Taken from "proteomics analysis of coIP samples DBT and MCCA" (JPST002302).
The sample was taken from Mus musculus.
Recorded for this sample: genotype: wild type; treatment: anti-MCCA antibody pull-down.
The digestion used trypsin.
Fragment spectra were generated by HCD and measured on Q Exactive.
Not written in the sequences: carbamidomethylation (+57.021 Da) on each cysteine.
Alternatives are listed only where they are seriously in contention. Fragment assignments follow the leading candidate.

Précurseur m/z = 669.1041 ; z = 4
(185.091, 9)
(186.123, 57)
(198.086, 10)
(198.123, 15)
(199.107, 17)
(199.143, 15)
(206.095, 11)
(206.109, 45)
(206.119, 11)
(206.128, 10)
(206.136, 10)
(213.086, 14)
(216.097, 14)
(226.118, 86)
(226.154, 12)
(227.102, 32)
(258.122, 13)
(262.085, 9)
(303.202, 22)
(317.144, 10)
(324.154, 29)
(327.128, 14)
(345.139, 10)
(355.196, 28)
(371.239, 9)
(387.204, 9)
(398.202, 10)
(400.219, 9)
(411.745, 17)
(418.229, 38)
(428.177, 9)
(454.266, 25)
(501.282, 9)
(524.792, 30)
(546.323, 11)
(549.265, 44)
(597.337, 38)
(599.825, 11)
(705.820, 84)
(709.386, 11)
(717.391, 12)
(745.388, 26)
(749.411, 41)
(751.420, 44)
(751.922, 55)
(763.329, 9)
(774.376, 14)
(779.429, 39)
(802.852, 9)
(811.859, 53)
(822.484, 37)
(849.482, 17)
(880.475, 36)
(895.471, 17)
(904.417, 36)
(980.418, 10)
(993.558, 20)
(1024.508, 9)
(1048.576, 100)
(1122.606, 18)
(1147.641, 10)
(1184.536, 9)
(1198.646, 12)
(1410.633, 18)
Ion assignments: y9 = 1048.576; y3++ = 186.123; y13++ iso1 = 751.922; y13++ = 751.420; PQPPE internal = 549.265; y20+++ = 749.411; y5 = 597.337; y7 = 822.484; y9++ = 524.792; PPE internal = 324.154; PEK internal = 355.196; VPEK internal = 454.266; y7++ = 411.745; y15++ = 849.482; y10 = 1147.641; y13+++ = 501.282; b4 = 428.177; y3 = 371.239
Match: DSPQPPEPQPVPEKVPEPKPEPVR
How sure: probable
Modifications: none; Calculated monoisotopic mass: 2672.3810 Da; Error: +2.4 ppm; Intensity explained: 39%; Neutral mass: 2672.387 Da